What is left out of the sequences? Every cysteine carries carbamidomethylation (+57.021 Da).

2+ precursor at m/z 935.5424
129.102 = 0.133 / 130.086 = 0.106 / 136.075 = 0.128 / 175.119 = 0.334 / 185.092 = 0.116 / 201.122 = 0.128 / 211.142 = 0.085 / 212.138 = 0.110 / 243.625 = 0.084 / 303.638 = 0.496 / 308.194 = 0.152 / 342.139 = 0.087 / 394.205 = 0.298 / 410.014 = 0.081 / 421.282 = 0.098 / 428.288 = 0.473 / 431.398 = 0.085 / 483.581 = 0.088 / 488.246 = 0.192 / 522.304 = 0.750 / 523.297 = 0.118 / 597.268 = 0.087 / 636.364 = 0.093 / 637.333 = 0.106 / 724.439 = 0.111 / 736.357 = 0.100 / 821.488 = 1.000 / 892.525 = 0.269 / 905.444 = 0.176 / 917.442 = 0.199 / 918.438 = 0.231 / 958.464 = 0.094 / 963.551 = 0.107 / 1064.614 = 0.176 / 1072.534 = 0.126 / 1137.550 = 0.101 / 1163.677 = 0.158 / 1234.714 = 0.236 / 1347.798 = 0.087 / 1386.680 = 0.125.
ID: SAGPPLLAVTAAPPAQPLAK
Conf.: 90%
Mods: none; Formula: C86H144N22O24; Theoretical neutral mass: 1869.0724 Da; Error: -1.1 ppm; Share of listed intensity explained: 47%; Bonds covered: 9 of 19; Specificity: one end was not made by the enzyme; Residues the ladder does not order: S1-L6, P14-Q16, P17-K20
Peak labels:
y1-H2O 129.102
y1-NH3 130.086
y2-NH3 201.122
int. PPAQ 394.205
int. PPLL 421.282
y4 428.288
b6 523.297
b7 636.364
y7 724.439
y8 821.488
y9 892.525
y10 963.551
y11 1064.614
y12 1163.677
y13 1234.714
y14 1347.798

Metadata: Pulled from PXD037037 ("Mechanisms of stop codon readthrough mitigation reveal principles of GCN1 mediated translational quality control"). The study's record names Caenorhabditis elegans and Homo sapiens. Worm lysates were used for GFP-Trap or UV-crosslinked biotinylated-probe mRNA pull-down. Bound proteins were digested on-bead with the iST kit (trypsin) and measured label-free on a Q Exactive HF. Digestion protease: trypsin. Spectra were recorded on Q Exactive HF using HCD fragmentation.